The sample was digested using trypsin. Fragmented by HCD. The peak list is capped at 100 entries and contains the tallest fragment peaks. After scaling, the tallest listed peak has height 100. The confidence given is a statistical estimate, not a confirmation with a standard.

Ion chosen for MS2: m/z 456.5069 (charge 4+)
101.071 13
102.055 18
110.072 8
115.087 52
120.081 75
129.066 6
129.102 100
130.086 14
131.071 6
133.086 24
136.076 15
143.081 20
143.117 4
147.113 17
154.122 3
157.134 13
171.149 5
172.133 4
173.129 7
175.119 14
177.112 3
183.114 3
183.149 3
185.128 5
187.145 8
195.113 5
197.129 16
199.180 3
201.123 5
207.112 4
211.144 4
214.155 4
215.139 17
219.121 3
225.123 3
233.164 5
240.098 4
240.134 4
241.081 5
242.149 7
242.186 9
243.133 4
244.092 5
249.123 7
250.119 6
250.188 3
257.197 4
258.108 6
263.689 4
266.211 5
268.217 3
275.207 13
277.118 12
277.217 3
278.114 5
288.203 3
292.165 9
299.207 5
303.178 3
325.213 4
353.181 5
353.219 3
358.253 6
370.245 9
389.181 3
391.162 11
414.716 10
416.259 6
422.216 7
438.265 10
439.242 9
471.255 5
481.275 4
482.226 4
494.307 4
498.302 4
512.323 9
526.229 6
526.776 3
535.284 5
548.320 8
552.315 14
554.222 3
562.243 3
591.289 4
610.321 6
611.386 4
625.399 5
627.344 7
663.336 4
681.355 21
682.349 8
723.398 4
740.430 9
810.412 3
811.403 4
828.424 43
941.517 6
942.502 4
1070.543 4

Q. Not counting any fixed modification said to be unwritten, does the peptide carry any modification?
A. Negative.

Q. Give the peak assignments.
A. {"129.102": "y1-H2O", "120.081": "imm. F", "115.087": "a2", "828.424": "y6", "681.355": "y5", "143.081": "b2", "102.055": "imm. E", "147.113": "y1", "136.076": "imm. Y", "130.086": "y1-NH3", "552.315": "y4", "101.071": "imm. Q", "275.207": "y2", "391.162": "internal-FEN", "438.265": "y3", "414.716": "y6(2+)", "512.323": "b5", "370.245": "internal-LKQ", "627.344": "b11-H2O(2+)", "941.517": "y7", "471.255": "y7(2+)", "625.399": "b6", "535.284": "y4-NH3", "1070.543": "y8", "663.336": "y5-H2O", "494.307": "b5-H2O", "498.302": "b9(2+)", "257.197": "y2-H2O", "591.289": "y9-NH3(2+)", "811.403": "y6-NH3", "554.222": "internal-FENY", "526.776": "y8-H2O(2+)", "810.412": "y6-H2O"}

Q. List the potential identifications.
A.
#1 AALKQLQEIFENYKK | 0.99

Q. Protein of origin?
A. Nucleoprotein TPR (TPR, P12270), residues 670 to 684.

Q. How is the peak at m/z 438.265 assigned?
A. Peak at m/z 438.265, assigned y3: the last 3 residues (YKK), charge 1+.

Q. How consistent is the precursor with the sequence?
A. We calculate m/z 456.5070, so the error is -0.2 ppm.